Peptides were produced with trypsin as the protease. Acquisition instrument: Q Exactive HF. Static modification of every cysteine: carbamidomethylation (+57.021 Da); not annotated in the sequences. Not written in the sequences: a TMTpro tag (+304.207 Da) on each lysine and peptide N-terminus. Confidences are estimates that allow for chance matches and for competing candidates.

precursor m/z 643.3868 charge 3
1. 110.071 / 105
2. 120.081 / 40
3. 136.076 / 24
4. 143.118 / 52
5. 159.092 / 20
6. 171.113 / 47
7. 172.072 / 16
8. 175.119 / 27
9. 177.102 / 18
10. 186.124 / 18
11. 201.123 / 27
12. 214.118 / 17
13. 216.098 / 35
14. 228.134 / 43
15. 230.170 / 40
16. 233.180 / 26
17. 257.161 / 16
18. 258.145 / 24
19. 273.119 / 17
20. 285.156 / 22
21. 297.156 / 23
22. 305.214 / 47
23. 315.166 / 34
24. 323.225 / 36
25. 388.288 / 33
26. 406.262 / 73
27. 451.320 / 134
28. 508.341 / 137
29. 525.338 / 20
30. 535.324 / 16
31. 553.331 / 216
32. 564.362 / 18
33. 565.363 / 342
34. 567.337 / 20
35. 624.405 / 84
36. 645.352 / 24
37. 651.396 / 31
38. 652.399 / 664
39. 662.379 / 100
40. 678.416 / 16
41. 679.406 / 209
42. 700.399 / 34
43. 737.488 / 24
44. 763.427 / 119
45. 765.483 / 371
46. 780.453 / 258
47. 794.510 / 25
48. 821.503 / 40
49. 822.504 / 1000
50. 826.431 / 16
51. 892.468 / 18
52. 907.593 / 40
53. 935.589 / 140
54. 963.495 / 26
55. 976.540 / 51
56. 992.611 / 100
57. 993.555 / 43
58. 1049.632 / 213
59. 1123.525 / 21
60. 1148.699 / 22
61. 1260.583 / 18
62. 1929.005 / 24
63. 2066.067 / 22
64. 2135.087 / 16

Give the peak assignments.
120.08 (F immonium), 143.12 (int IG-CO), 171.11 (int IG), 172.07 (int NG), 201.12 (int VT), 214.12 (int GGV), 216.10 (int TN), 228.13 (int GIG), 258.15 (int GVT), 273.12 (int TNG), 285.16 (int GIGG), 297.16 (int VTN-H2O), 305.21 (cleaved tag), 315.17 (int VTN), 406.26 (b1), 451.32 (y1), 508.34 (y2), 525.34 (a2), 535.32 (b2-H2O), 553.33 (b2), 565.36 (y3), 624.41 (a3), 652.40 (b3), 662.38 (y4-NH3), 679.41 (y4), 737.49 (a4), 763.43 (y5-NH3), 765.48 (b4), 780.45 (y5), 794.51 (a5), 822.50 (b5), 907.59 (a6), 935.59 (b6), 976.54 (y8-NH3), 992.61 (b7), 1049.63 (b8), 1148.70 (b9)

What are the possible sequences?
TFVIGIGGVTNGGK (confident, 99%)

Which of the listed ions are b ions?
b1, b2, b3, b4, b5, b6, b7, b8 and b9.

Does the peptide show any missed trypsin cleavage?
No missed sites.